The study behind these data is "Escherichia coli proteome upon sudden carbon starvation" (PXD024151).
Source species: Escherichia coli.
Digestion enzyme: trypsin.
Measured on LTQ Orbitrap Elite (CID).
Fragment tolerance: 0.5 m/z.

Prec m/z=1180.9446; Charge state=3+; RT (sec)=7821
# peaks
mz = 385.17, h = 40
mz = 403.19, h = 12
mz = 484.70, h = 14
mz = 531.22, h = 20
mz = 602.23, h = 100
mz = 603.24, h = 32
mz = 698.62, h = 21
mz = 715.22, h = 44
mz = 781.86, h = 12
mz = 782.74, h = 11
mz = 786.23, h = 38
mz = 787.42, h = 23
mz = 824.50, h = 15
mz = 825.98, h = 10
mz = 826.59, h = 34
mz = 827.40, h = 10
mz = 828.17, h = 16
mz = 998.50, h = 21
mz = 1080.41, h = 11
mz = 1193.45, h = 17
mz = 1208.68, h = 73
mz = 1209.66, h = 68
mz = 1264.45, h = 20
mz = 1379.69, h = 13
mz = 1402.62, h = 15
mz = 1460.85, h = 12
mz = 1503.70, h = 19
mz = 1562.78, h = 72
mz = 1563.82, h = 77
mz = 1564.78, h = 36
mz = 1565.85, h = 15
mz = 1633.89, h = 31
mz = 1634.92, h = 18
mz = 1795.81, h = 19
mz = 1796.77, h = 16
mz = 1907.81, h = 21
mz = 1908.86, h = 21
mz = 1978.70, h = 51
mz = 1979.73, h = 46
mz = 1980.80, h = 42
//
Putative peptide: [-17.0265]-QAYGQALAMYHGQTYQIAPEQPLGDKTIVPIR
Estimated probability: 99%
Calculated mass: 3539.7871 Da | Mass error: +7.0 ppm | Share of listed intensity explained: 78% | Cleavages seen: 15 of 31 | Source protein: Intermembrane phospholipid transport system binding protein MlaC (mlaC, P0ADV7) | Protein's organism: Escherichia coli | Stretches of unproven order: Q1-G4, M9-Y10, H11-Q13, Y15-I17, P19-Q21, P22-L23, G24-D25, T27-V29, P30-R32
Explained peaks: 385.17 y3, 403.19 b4, 531.22 b5, 602.23 b6, 603.24 b6 isotope, 698.62 y6, 715.22 b7, 781.86 y14++, 786.23 b8, 787.42 b8 isotope, 826.59 y7, 827.40 y7 isotope, 998.50 y9, 1080.41 b10, 1208.68 y11, 1209.66 y11 isotope, 1402.62 b13, 1503.70 b14, 1562.78 y14, 1563.82 y14 isotope, 1633.89 y15, 1634.92 y15 isotope, 1907.81 b17, 1908.86 b17 isotope, 1978.70 b18, 1979.73 b18 isotope